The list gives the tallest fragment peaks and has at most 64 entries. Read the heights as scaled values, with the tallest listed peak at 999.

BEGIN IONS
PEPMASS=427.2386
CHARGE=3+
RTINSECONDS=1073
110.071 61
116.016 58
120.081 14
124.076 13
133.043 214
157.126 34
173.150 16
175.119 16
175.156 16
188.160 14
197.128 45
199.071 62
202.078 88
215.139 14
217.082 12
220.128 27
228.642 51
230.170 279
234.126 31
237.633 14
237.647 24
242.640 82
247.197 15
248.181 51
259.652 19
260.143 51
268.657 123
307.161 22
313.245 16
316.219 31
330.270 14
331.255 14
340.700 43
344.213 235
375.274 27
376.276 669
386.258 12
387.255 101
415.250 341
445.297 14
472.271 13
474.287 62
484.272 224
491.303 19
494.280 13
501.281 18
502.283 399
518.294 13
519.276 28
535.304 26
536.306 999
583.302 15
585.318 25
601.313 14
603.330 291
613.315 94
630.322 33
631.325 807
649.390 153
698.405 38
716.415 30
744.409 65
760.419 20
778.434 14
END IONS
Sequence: [TMT6plex]-NASELC[Carbamidomethyl]K[TMT6plex]
Probability: 95%
PTMs: a TMT 6/10/11-plex tag on the N-terminus, carbamidomethylation on C6 and a TMT 6/10/11-plex tag on K7; Formula: C48[13C]8H96N12[15N]2O17S; Calculated mass: 1278.7008 Da; Matched intensity: 83%; Observed mass: 1278.694 Da; Order not shown by the fragments: none
Interpreted peaks: 376.276 [y1], 536.306 [y2], 268.657 [y2^2+], 649.390 [y3], 778.434 [y4], 344.213 [b1], 415.250 [b2], 502.283 [b3], 631.325 [b4], 744.409 [b5], 518.294 [y2-H2O], 519.276 [y2-NH3], 260.143 [y2-NH3^2+], 760.419 [y4-H2O], 484.272 [b3-H2O], 613.315 [b4-H2O], 316.219 [a1], 387.255 [a2], 474.287 [a3], 603.330 [a4], 716.415 [a5], 199.071 [int SE-H2O], 217.082 [int SE], 133.043 [immonium C(cam)], 230.170 [cleaved tag]

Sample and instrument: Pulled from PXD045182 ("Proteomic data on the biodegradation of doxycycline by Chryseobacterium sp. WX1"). Organism(s): Chryseobacterium sp. P567. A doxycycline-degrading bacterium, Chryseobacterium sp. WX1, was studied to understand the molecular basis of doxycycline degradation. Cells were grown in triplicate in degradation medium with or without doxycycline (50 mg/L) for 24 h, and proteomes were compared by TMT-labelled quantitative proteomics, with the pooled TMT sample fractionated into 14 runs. Recorded for this sample: strain: WX1; material: cells; time: 24 h; medium: doxycycline degradation medium. Protease: trypsin. Tandem mass spectra were obtained on Orbitrap Exploris 480 by means of HCD fragmentation.